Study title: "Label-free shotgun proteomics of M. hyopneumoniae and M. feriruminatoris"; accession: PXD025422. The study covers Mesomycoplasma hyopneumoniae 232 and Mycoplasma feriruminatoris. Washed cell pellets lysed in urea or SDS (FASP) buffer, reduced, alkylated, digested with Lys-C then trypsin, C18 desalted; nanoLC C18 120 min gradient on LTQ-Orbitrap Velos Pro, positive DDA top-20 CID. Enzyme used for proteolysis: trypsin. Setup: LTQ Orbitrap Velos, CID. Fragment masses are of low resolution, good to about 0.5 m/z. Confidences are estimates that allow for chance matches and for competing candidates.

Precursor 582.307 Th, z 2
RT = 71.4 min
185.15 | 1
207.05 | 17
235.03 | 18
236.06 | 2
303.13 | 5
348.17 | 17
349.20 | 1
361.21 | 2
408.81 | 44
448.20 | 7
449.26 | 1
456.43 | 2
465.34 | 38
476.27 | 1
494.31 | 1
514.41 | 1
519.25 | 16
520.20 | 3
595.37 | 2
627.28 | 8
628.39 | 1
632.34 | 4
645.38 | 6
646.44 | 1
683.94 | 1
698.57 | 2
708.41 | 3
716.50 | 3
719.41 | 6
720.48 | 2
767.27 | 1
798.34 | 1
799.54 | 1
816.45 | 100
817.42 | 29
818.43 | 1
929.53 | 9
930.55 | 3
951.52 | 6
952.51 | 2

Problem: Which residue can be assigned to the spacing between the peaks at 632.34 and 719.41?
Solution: Gap 87.07: serine (S), residue mass 87.03.

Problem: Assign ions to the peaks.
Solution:
- 207.05: a2
- 235.03: b2
- 348.17: b3
- 361.21: y3
- 408.81: y8++
- 448.20: y4
- 449.26: y4 isotope
- 465.34: y9++
- 519.25: y5
- 520.20: y5 isotope
- 627.28: b6-H2O
- 628.39: b6-H2O isotope
- 632.34: y6
- 645.38: b6
- 646.44: b6 isotope
- 716.50: b7
- 719.41: y7
- 720.48: y7 isotope
- 816.45: y8
- 817.42: y8 isotope
- 929.53: y9
- 930.55: y9 isotope

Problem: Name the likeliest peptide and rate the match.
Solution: SFLPSIASADR, probability 99%